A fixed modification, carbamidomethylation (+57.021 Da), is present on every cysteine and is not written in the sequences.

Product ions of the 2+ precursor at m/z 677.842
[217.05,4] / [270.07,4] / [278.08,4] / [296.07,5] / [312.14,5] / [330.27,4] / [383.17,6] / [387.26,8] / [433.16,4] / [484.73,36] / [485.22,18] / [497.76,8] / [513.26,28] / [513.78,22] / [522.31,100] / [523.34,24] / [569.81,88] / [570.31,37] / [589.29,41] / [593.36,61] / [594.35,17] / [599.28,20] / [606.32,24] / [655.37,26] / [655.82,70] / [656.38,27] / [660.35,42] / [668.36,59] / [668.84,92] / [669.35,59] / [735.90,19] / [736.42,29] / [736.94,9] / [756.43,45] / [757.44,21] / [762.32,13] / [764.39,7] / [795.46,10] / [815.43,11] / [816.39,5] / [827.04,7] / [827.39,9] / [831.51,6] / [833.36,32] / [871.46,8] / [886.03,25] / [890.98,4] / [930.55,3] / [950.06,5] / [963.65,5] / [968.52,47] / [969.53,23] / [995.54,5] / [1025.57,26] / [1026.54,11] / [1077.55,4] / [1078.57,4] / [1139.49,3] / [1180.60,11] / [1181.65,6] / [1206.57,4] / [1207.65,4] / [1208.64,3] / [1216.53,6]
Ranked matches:
  TDLGPDYAPLHR (very high)
Theoretical neutral mass: 1353.6677 Da; Cleavages seen: 9 of 11; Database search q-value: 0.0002; Neutral mass: 1353.669 Da
Peak annotations: 217.05 b2; 330.27 b3; 387.26 b4; 484.73 y8++; 513.26 y9++; 522.31 y4; 523.34 y4 13C; 569.81 y10++; 593.36 y5; 594.35 y5 13C; 599.28 b6; 668.84 precursor-H2O++; 756.43 y6; 757.44 y6 13C; 762.32 b7; 815.43 b8-H2O; 833.36 b8; 871.46 y7; 930.55 b9; 968.52 y8; 969.53 y8 13C; 1025.57 y9; 1026.54 y9 13C; 1180.60 b11; 1181.65 b11 13C

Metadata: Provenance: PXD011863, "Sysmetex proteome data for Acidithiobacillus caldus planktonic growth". Species sampled: Acidithiobacillus caldus. Conditions of this sample: material: planktonic cells. Cleavage enzyme: trypsin. Measurements were performed with LTQ Orbitrap Elite as the instrument. Fragment tolerance: 0.5 m/z.